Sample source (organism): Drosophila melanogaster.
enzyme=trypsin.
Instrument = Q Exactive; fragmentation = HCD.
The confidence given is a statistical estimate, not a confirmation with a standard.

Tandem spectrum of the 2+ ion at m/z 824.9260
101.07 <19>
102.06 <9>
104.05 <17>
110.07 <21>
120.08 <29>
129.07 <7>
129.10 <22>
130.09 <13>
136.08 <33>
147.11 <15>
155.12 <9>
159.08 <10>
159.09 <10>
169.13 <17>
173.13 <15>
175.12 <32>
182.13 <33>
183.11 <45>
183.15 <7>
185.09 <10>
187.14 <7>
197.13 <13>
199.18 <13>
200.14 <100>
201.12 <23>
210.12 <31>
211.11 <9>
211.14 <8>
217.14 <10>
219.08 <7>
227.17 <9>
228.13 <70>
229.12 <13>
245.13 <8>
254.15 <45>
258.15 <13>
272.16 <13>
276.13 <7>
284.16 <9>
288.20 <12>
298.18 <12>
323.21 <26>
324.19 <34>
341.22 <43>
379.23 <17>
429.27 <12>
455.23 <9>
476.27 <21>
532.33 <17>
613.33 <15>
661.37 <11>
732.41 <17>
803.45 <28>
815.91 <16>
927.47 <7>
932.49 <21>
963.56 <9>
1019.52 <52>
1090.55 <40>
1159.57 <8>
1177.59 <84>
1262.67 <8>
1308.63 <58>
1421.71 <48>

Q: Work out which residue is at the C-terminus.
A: It is arginine (R).

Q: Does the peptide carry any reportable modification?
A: Modifications to report: none.

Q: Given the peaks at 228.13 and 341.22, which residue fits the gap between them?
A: Gap: 113.09 | Match: leucine or isoleucine (L/I) | Residue mass: 113.08

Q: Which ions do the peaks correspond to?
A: a1 (101.07), Imm-E (102.06), Imm-M (104.05), int(SA) (159.08), y1 (175.12), int(IL-CO) (199.18), a2 (200.14), b2-H2O (210.12), b2-NH3 (211.11), int(LM-CO) (217.14), int(MS) (219.08), int(IL) (227.17), b2 (228.13), int(LM) (245.13), y2 (288.20), b3-H2O (323.21), b3-NH3 (324.19), b3 (341.22), b4-NH3 (455.23), y4 (532.33), y5 (661.37), y6 (732.41), y7 (803.45), p-H2O++ (815.91), y8 (932.49), y9 (1019.52), y10 (1090.55), y11-H2O (1159.57), y11 (1177.59), y12 (1308.63), y13 (1421.71)

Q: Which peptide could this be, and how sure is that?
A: QVLMSASEAAEMILR
P(correct): 99%

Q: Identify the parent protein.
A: T-complex protein 1 subunit beta (CCT2, Q9W392), residues 502 to 516.

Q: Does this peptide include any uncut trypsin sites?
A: None.

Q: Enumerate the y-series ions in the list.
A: y1, y2, y4, y5, y6, y7, y8, y9, y10, y11, y12 and y13.

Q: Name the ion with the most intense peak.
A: The ion observed at m/z 200.14 is a2. It represents the first 2 residues (QV), charge 1+, minus CO.